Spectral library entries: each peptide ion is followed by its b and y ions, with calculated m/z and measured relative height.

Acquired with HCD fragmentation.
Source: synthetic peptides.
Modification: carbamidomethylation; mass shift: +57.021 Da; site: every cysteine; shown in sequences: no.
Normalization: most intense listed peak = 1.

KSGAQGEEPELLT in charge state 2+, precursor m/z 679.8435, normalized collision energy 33
120.066  0.120 [y1];
216.134  0.030 [b2];
233.150  0.450 [y2];
344.193  0.050 [b4];
346.234  0.010 [y3];
394.183  0.040 [b8^2+];
442.709  0.120 [b9^2+];
472.251  0.110 [b5];
507.230  0.100 [b10^2+];
529.273  0.040 [b6];
563.772  0.070 [b11^2+];
572.329  0.040 [y5];
658.315  0.190 [b7];
787.358  0.650 [b8];
884.411  0.030 [b9];
1013.453  1.000 [b10];
1126.537  0.630 [b11]

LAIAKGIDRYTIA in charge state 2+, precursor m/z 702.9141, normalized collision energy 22
185.128  0.080 [b2];
203.139  0.050 [y2];
298.213  0.150 [b3];
304.187  0.020 [y3];
369.250  0.200 [b4];
467.250  0.020 [y4];
469.793  0.020 [b9^2+];
497.345  0.110 [b5];
518.793  0.100 [y9^2+];
551.324  0.060 [b10^2+];
554.311  0.170 [y10^2+];
601.848  0.330 [b11^2+];
610.854  0.250 [y11^2+];
623.351  0.130 [y5];
646.372  0.080 [y12^2+];
658.390  1.000 [b12^2+];
738.378  0.080 [y6];
782.477  0.120 [b8];
851.462  0.060 [y7];
908.484  0.470 [y8];
1036.579  0.120 [y9];
1107.616  0.090 [y10];
1202.689  0.020 [b11];
1220.700  0.020 [y11]

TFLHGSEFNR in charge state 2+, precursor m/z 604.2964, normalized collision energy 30
175.119  0.053 [y1];
249.123  0.340 [b2];
289.162  0.011 [y2];
362.207  0.032 [b3];
423.696  1.000 [y7^2+];
436.230  0.064 [y3];
480.238  0.319 [y8^2+];
499.266  0.085 [b4];
553.773  0.096 [y9^2+];
556.288  0.032 [b5];
565.273  0.032 [y4];
652.305  0.128 [y5];
709.326  0.968 [y6];
772.362  0.021 [b7];
846.385  0.575 [y7];
959.469  0.213 [y8]

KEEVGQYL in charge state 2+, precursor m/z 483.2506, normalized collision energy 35
132.102  1.000 [y1];
258.145  0.180 [b2];
272.142  0.030 [b5^2+];
295.165  0.890 [y2];
336.172  0.020 [b6^2+];
387.187  0.200 [b3];
480.245  0.030 [y4];
486.256  0.330 [b4];
543.277  0.290 [b5];
671.336  0.850 [b6];
834.399  0.220 [b7]

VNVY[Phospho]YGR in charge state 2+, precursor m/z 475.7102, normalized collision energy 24
175.119  0.030 [y1];
214.119  0.650 [b2];
232.140  0.060 [y2];
313.187  0.090 [b3];
369.155  0.180 [y5^2+];
395.204  0.340 [y3];
426.176  0.240 [y6^2+];
556.217  0.040 [b4];
638.233  0.800 [y4];
737.302  1.000 [y5];
851.345  0.420 [y6]

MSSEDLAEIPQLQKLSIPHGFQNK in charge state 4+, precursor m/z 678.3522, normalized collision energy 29
147.113  0.040 [y1];
219.080  0.180 [b2];
261.156  0.020 [y2];
306.112  0.030 [b3];
314.171  0.090 [y8^3+];
365.685  0.020 [y6^2+];
389.214  0.010 [y3];
414.212  0.170 [y7^2+];
435.154  0.020 [b4];
470.754  0.020 [y8^2+];
536.283  0.010 [y4];
550.181  0.060 [b5];
570.812  0.020 [y10^2+];
578.993  0.530 [y15^3+];
593.304  0.100 [y5];
616.688  0.090 [y16^3+];
634.859  0.040 [y11^2+];
659.702  0.070 [y17^3+];
663.265  0.030 [b6];
683.381  0.200 [y18^3+];
698.888  0.020 [y12^2+];
721.076  0.060 [y19^3+];
730.363  0.040 [y6];
734.303  0.020 [b7];
755.430  0.080 [y13^2+];
759.418  0.080 [y20^3+];
802.432  0.030 [y21^3+];
819.460  0.030 [y14^2+];
827.416  0.350 [y7];
831.443  0.050 [y22^3+];
860.454  0.070 [y23^3+];
863.345  0.040 [b8];
867.986  1.000 [y15^2+];
924.528  0.140 [y16^2+];
940.500  0.040 [y8];
989.049  0.150 [y17^2+];
1024.568  0.220 [y18^2+];
1027.532  0.060 [y9];
1081.110  0.030 [y19^2+];
1138.624  0.050 [y20^2+];
1140.616  0.030 [y10];
1268.711  0.020 [y11];
1396.770  0.020 [y12]

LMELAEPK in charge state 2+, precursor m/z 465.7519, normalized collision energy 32
147.113  0.130 [y1];
244.166  1.000 [y2];
245.132  0.180 [b2];
373.208  0.050 [y3];
374.174  0.100 [b3];
409.210  0.030 [y7^2+];
444.245  0.170 [y4];
557.329  0.250 [y5];
686.372  0.770 [y6];
817.412  0.350 [y7]

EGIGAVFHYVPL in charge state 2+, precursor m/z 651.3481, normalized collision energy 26
187.071  0.050 [b2];
229.155  1.000 [y2];
300.155  0.030 [b3];
487.740  0.020 [b9^2+];
537.274  0.020 [b10^2+];
585.801  0.010 [b11^2+];
811.410  0.020 [b8];
874.482  0.020 [y7];
945.519  0.020 [y8];
974.473  0.100 [b9];
1002.541  0.070 [y9];
1073.542  0.550 [b10]